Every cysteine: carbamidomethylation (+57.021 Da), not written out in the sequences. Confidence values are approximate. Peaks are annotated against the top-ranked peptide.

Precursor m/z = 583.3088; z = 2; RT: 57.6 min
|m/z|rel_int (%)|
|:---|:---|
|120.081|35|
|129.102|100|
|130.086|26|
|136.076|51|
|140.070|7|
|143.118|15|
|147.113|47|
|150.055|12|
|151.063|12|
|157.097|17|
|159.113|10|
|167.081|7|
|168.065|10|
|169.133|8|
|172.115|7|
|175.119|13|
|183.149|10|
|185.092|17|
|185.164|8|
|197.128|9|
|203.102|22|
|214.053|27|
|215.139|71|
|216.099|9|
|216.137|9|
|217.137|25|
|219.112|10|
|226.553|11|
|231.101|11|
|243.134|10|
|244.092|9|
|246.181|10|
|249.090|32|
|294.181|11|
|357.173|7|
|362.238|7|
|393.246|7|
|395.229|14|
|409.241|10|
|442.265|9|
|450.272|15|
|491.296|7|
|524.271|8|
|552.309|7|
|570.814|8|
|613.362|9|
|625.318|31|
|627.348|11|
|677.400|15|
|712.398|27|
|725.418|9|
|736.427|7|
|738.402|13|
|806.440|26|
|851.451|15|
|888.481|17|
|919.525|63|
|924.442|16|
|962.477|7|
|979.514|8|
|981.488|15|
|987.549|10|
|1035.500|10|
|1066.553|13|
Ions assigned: 129.102 -> y_1-H2O, 136.076 -> imm Y, 147.113 -> y_1, 130.086 -> y_1-NH3, 851.451 -> y_7, 1066.553 -> y_9, 159.113 -> a_2, 979.514 -> y_8, 736.427 -> y_6, 962.477 -> y_8-NH3
Sequence: VSQDYAELLK
How sure: confident, 99%
Formula: C52H84N12O18 | Calculated monoisotopic mass: 1164.6027 Da | Explained intensity: 26% | Bonds covered: 5 of 9 | Protein: Metal-dependent hydrolase related to alanyl-tRNA synthetase HxxxH domain protein (Ferpe_0979, H9UC46) | Residues: 274-283 | Neutral mass: 1164.603 Da
Apparently also in the isolation window: TM[Oxidation]LENIGFVK (2+), giving 246.181 -> y_2, 249.090 -> b_2, 450.272 -> y_4, 677.400 -> y_6, 806.440 -> y_7, 919.525 -> y_8

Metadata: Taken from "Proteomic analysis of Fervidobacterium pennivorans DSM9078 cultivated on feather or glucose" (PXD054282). Biological source: Fervidobacterium pennivorans DSM 9078. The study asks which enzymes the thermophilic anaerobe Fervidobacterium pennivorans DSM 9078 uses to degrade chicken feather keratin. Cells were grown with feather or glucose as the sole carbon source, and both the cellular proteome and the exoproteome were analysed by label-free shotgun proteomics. Recorded for this sample: strain: DSM 9078; genome: CP003260. Digested with trypsin. Instrument: Orbitrap Exploris 480.